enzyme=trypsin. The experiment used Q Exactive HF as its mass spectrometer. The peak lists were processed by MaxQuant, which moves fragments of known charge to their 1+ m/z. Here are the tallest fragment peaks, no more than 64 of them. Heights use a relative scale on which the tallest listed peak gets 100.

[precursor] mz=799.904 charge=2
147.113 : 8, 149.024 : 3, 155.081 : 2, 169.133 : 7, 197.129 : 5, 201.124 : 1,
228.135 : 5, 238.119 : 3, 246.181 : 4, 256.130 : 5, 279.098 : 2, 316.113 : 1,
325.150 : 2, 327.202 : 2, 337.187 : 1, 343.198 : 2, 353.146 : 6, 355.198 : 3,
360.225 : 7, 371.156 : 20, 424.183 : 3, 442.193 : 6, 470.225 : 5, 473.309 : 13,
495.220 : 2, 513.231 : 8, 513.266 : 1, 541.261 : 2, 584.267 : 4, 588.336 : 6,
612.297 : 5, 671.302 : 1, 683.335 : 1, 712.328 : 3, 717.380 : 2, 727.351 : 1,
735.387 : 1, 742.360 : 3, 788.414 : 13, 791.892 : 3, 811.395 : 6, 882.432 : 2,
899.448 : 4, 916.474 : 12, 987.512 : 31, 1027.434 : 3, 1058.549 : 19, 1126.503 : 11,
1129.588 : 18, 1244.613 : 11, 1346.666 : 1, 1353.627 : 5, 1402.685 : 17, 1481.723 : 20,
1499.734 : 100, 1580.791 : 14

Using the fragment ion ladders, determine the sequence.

For precursor m/z 799.904 and charge 2+: neutral mass 1597.793 Da.

y series, C-terminal end first, starting from the mass of water plus a proton (19.018):
y1 147.113: +128.095 = K
y2 246.181: +99.068 = V
y3 360.225: +114.044 = N
y4 473.309: +113.084 = L/I
y5 588.336: +115.027 = D
y6 717.380: +129.044 = E
y7 788.414: +71.034 = A
y8 916.474: +128.060 = Q
y9 987.512: +71.038 = A
y10 1058.549: +71.037 = A
y11 1129.588: +71.039 = A
y12 1244.613: +115.025 = D
y14 1402.685: +158.072 = a mass that would fit A + S, or G + T
y15 1499.734: +97.049 = P
How far from the last y ion to MH+? 99.07 = V

We read the b series from the N-terminus, starting from a proton (1.007):
b2 197.129: +196.122 = a mass that would fit P + V
b4 355.198: +158.069 = a mass that would fit A + S, or G + T
b5 470.225: +115.027 = D
b6 541.261: +71.036 = A
b7 612.297: +71.036 = A
b8 683.335: +71.038 = A
b9 811.395: +128.060 = Q
b10 882.432: +71.037 = A
b12 1126.503: +244.071 = a mass that would fit D + E, or M(+15.99) + P
b14 1353.627: +227.124 = a mass that would fit A + R, or L/I + N, or Q + V
Last b ion to MH+ minus water: 227.16 = a mass that would fit K + V

Putting the steps together: VP<158.069>DAAAQAEDLNVK. This is not a full sequence. L = Leu or Ile.

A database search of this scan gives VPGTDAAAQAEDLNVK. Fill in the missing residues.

- GT: calculated 158.069, observed 158.069
Total: 1597.795 Da calculated, 1597.793 Da from the precursor.

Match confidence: 99%
Fragment matches: {"y1": 147.113, "int. PG": 155.081, "a2": 169.133, "b2": 197.129, "int. LN": 228.135, "int. PGT-H2O": 238.119, "y2": 246.181, "int. PGT": 256.130, "int. AED": 316.113, "a4": 327.202, "b4-H2O": 337.187, "y3-NH3": 343.198, "b4": 355.198, "y3": 360.225, "int. PGTD": 371.156, "int. PGTDA": 442.193, "b5": 470.225, "y4": 473.309, "int. PGTDAA": 513.231, "a6": 513.266, "b6": 541.261, "y5": 588.336, "b7": 612.297, "b8": 683.335, "y6": 717.380, "y7": 788.414, "b9": 811.395, "b10": 882.432, "y8-NH3": 899.448, "y8": 916.474, "y9": 987.512, "y10": 1058.549, "b12": 1126.503, "y11": 1129.588, "y12": 1244.613, "b14": 1353.627, "y14": 1402.685, "y15-H2O": 1481.723, "y15": 1499.734}